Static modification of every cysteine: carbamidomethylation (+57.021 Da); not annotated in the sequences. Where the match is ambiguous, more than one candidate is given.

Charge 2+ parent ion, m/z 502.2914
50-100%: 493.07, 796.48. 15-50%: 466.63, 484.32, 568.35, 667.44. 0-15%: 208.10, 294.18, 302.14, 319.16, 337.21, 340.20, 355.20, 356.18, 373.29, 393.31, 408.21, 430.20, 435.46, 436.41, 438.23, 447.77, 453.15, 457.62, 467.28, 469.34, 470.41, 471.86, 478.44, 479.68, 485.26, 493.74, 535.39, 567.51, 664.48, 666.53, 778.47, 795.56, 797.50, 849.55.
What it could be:
  AK(+8)EVVENAK(+8)	very strong
Calculated mass: 1002.5681 Da; Error: +0.2 ppm; Intensity explained: 71%; Cleavages seen: 8 of 8; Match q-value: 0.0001; Species: Staphylococcus aureus; Residues whose order the peaks leave open: none
Explained peaks: b2 at 208.10 | b3-H2O at 319.16 | b3 at 337.21 | y3 at 340.20 | b4 at 436.41 | y8^2 at 466.63 | y4 at 469.34 | y4 iso1 at 470.41 | parent-H2O^2 at 493.07 | b5 at 535.39 | y5 at 568.35 | b6 at 664.48 | y6 at 667.44 | b7 at 778.47 | y7 at 796.48 | y7 iso1 at 797.50 | b8 at 849.55

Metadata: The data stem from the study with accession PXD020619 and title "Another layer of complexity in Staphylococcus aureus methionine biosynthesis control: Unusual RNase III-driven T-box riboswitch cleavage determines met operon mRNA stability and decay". The sample derives from Staphylococcus aureus subsp. aureus str. Newman. The sample was digested using trypsin. Fragmentation mode: CID. Expect fragment mass errors of up to 0.5 m/z.